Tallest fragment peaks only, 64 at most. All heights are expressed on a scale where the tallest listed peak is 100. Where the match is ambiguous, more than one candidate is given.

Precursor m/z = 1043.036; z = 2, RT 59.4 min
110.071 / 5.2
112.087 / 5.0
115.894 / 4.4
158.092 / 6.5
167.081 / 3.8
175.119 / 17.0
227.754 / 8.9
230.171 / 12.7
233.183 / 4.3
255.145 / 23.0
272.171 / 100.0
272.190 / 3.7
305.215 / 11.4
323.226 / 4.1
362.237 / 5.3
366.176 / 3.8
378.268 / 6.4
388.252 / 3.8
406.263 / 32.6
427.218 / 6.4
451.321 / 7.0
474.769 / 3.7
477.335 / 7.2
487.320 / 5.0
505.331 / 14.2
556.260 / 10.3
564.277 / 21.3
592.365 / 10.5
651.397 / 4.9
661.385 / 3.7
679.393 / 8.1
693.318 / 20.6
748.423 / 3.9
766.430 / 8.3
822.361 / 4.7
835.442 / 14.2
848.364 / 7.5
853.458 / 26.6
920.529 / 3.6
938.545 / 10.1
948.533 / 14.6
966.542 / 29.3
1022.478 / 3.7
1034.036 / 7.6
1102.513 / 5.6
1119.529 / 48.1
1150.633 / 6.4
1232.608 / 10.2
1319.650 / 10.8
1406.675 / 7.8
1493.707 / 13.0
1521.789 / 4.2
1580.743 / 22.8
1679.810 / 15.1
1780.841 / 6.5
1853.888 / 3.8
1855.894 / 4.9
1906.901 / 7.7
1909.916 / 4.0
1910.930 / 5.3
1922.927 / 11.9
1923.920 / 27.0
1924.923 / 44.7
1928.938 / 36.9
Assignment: (+304.21)-TVSSSSLPSLEEYEPR
Estimated confidence: 99%
Other candidates: none in contention
Theoretical neutral mass: 2084.0598 Da; Bond coverage: 14 of 15; Protein: Probable helicase with zinc finger domain (HELZ, P42694); Residues: 1736-1751; Protein's organism: Homo sapiens; Precursor neutral mass: 2084.057 Da
Matched peaks:
272.171: y2
1119.529: y9
406.263: b1
966.542: b7
853.458: b6
255.145: y2-NH3
1580.743: y14
564.277: y4
693.318: y5
175.119: y1
1679.810: y15
948.533: b7-H2O
505.331: b2
835.442: b6-H2O
1493.707: y13
305.215: cleaved tag
1319.650: y11
592.365: b3
556.260: internal-PSLEE
1232.608: y10
938.545: a7
766.430: b5
679.393: b4
1406.675: y12
1034.036: parent-H2O²⁺
477.335: a2
158.092: y1-NH3
427.218: internal-PSLE
378.268: a1
1150.633: b9
1102.513: y9-NH3
1910.930: b15
112.087: R-NH3 immonium
487.320: b2-H2O
651.397: a4
822.361: y6
1521.789: b12
748.423: b5-H2O
661.385: b4-H2O
1022.478: y8

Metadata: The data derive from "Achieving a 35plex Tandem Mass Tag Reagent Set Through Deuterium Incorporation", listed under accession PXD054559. The sample was prepared from Homo sapiens. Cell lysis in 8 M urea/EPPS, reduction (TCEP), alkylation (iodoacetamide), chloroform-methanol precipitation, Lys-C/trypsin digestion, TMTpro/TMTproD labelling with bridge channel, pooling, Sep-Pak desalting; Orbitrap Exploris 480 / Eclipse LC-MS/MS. Conditions of this sample: material: cells. Proteins were cut into peptides with trypsin. Fragmented using HCD.